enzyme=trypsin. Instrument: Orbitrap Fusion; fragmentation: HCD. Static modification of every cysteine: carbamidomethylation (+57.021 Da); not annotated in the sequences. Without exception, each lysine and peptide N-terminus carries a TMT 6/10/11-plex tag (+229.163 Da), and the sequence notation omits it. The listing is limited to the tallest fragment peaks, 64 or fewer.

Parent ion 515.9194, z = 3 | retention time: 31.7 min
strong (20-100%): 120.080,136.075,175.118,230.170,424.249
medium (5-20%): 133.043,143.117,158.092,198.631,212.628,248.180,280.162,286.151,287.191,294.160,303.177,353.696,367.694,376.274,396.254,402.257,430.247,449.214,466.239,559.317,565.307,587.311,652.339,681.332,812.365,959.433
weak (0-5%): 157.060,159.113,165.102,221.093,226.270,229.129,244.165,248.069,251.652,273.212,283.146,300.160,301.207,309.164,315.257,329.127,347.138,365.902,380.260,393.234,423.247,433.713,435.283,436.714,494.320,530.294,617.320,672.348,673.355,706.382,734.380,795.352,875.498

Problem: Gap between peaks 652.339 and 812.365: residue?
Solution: The step is 160.026; cysteine (C) with carbamidomethylation has residue mass 160.031 and matches it.

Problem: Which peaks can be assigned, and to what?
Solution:
  175.118 y(1) +R
  303.177 y(3) +GA
  466.239 y(4) +Y
  565.307 y(5) +V
  652.339 y(6) +S
  812.365 y(7) +C
  959.433 y(8) +F
  287.191 b(1) +G
  424.249 b(2) +H
  212.628 b(2)++
  587.311 b(3) +Y
  294.160 b(3)++
  734.380 b(4) +F
  367.694 b(4)++
  158.092 y(1)-NH3
  229.129 y(2)-NH3
  286.151 y(3)-NH3
  449.214 y(4)-NH3
  396.254 a(2)
  559.317 a(3)
  706.382 a(4)
  221.093 YG internal
  248.069 CS internal
  329.127 CSV-H2O internal
  347.138 CSV internal
  120.080 imm(F)
  133.043 imm(C(cam))
  136.075 imm(Y)
  230.170 cleaved tag

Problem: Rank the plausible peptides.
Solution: GHYFCSVYGAR
Confidence: 0.99

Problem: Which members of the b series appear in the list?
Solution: b1, b2, b3 and b4.

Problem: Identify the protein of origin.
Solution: Dehydrogenase/reductase SDR family member 1 (DHRS1, Q96LJ7), residues 126 to 136.